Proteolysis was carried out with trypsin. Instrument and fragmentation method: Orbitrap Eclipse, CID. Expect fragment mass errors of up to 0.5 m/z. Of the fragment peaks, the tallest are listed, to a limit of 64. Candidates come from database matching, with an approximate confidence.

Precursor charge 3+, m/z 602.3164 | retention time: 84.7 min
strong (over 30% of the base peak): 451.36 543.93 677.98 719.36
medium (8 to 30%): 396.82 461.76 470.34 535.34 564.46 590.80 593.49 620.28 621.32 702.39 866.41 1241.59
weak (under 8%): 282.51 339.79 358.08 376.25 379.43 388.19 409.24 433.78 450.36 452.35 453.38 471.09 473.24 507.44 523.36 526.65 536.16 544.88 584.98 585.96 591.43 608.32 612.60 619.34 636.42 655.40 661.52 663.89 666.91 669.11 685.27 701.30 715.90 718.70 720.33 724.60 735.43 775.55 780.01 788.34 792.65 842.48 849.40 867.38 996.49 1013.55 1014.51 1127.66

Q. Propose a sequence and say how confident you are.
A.
* NDQDFVFFNNLK(tmtpro): high

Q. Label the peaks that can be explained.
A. 339.79 = y3++ | 358.08 = b3 | 396.82 = y4++ | 451.36 = y1 | 452.35 = y1 isotope | 470.34 = y5++ | 473.24 = b4 | 507.44 = b8++ | 543.93 = y6++ | 564.46 = y2 | 593.49 = y7++ | 620.28 = b5 | 621.32 = b10++ | 661.52 = y3-NH3 | 666.91 = y8++ | 677.98 = b11++ | 702.39 = b6-NH3 | 719.36 = b6 | 720.33 = b6 isotope | 724.60 = y9++ | 849.40 = b7-NH3 | 866.41 = b7 | 867.38 = b7 isotope | 1013.55 = b8 | 1014.51 = b8 isotope | 1127.66 = b9 | 1241.59 = b10

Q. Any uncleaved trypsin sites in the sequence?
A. No missed cleavages.

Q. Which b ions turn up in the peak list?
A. b3, b4, b5, b6, b7, b8, b9, b10 and b11.

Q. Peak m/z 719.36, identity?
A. The peak at m/z 719.36 belongs to b6, i.e. the first 6 residues (NDQDFV), charge 1+.